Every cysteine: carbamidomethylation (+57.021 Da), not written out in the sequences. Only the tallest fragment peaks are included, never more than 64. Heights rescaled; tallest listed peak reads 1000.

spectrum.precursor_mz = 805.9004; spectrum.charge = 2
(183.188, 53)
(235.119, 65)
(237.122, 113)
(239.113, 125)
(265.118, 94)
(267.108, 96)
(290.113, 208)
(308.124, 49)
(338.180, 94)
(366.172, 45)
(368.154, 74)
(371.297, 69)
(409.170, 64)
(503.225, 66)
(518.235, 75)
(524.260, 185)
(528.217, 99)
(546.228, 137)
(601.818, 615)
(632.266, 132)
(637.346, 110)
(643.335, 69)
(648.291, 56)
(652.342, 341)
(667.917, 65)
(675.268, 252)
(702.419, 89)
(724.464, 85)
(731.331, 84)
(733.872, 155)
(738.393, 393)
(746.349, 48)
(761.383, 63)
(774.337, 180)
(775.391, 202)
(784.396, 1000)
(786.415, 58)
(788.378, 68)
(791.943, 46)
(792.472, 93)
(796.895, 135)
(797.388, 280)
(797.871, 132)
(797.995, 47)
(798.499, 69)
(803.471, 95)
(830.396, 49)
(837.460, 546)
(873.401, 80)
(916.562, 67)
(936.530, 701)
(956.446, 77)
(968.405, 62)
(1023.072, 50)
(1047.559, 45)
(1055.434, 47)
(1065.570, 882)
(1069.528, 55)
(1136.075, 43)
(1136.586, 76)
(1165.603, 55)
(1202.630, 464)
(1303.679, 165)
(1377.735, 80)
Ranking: {"(carb)-TYTHEVVTLWYR": 0.99}
Elemental formula: C75H107N19O21
Error: -1.6 ppm
Bond coverage: 10 of 11
Measured neutral mass: 1609.786 Da
Order taken from the database: Y11-R12
Peak assignments: 237.122 = int YT-CO; 239.113 = int TH; 265.118 = int YT; 267.108 = int HE; 290.113 = b2-H2O; 308.124 = b2; 338.180 = y2; 368.154 = int THE; 409.170 = b3; 518.235 = a4; 524.260 = y3; 528.217 = b4-H2O; 546.228 = b4; 601.818 = y9 2+; 637.346 = y4; 643.335 = y10-H2O 2+; 652.342 = y10 2+; 675.268 = b5; 733.872 = y11 2+; 738.393 = y5; 746.349 = a6; 774.337 = b6; 796.895 = p-H2O 2+; 797.388 = p-NH3 2+; 837.460 = y6; 873.401 = b7; 936.530 = y7; 956.446 = b8-H2O; 1047.559 = y8-H2O; 1065.570 = y8; 1069.528 = b9-H2O; 1202.630 = y9; 1303.679 = y10

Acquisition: Source organism: Homo sapiens. Experimental condition: strain: BT-474; material: cultured breast cancer cells; extract: full proteome, hydrophilic strong anion exchange fractionation; fraction: 23. Proteins were proteolysed with trypsin. MS2 fragmentation method: HCD.